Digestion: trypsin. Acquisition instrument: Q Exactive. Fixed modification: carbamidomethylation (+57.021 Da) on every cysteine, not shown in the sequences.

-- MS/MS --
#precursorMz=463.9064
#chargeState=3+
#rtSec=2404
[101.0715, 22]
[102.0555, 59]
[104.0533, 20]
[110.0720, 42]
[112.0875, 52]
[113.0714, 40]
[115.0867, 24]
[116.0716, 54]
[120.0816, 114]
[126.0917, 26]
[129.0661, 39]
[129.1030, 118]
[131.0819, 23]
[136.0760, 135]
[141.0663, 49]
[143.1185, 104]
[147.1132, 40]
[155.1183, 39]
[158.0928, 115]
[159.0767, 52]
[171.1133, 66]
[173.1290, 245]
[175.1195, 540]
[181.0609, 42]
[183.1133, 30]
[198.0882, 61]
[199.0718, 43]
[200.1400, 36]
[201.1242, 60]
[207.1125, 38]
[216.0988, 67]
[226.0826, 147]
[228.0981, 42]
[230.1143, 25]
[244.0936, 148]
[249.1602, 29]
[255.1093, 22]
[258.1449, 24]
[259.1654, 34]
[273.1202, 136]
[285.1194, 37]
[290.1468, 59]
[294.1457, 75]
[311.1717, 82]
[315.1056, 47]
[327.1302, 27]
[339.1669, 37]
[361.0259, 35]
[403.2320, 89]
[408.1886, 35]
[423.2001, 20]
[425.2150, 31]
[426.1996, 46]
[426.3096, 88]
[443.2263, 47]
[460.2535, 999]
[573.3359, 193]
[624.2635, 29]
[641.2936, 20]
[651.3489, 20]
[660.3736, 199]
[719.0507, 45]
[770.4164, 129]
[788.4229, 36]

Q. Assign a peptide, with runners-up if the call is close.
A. ENISGTGASIGLDR (prob. 0.99)

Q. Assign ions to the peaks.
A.
101.0715	GA-CO internal
102.0555	a1
112.0875	R-NH3 immonium
129.0661	GA internal
131.0819	GT-CO internal
141.0663	GT-H2O internal
143.1185	IG-CO internal
158.0928	y1-NH3
159.0767	GT internal
171.1133	IG internal
173.1290	IS-CO internal
175.1195	y1
183.1133	IS-H2O internal
201.1242	IS internal
216.0988	a2
226.0826	b2-H2O
230.1143	TGA internal
244.0936	b2
258.1449	ISG internal
273.1202	y2-NH3
290.1468	y2
339.1669	b3-H2O
403.2320	y3
426.1996	b4-H2O
443.2263	y4-NH3
460.2535	y4
573.3359	y5
641.2936	b7-H2O
660.3736	y6
770.4164	y8-H2O
788.4229	y8

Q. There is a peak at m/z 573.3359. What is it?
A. Peak m/z 573.3359 -> y5: the last 5 residues (IGLDR), charge 1+.

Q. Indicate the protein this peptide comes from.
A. Histidine--tRNA ligase (hisS, A0AAE6M688, Treponema phagedenis), residues 316 to 329.